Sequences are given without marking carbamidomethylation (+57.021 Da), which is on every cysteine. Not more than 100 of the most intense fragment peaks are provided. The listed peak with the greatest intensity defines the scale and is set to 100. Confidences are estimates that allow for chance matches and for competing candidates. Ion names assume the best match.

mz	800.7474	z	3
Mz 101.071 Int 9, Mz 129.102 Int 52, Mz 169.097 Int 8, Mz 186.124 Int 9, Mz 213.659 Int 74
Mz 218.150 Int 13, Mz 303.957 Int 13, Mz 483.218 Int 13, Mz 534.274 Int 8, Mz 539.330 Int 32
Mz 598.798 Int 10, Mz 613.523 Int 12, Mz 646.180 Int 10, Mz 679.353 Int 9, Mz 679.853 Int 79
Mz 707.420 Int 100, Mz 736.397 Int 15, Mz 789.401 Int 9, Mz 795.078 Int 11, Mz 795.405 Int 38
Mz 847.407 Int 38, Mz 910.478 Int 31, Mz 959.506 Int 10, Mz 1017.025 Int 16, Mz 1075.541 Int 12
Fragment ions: 539.330: y5, 707.420: y7, 959.506: y18++, 1017.025: y19++, 483.218: b5, 534.274: b10++, 598.798: b11++, 847.407: b16++, 795.078: precursor-NH3+++, 101.071: imm Q
Best hit: (pyro)-QAGKDVTLRDEPGSQQPAPGPIR (prob. 0.90)
Elemental formula: C102H166N32O35
Error: +0.4 ppm
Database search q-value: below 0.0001
Measured neutral mass: 2399.220 Da

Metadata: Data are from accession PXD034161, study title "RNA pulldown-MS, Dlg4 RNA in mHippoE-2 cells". In terms of species, the sample is from Mus musculus. The study seeks RNA-binding proteins that prefer m6A-modified RNA, using a biotinylated RNA bait from a known m6A site in the Dlg4 (PSD-95) mRNA 3'-UTR. Lysates of a mouse hippocampal cell line were pulled down with m6A-RNA, unmodified A-RNA or no RNA, and the eluates were compared by proteomics. The sample: strain: mHippoE-2; material: hippocampal cell line lysate; extract: RNA pulldown, streptavidin-agarose, biotin elution. Protease for the digest: trypsin. MS used: Q Exactive HF.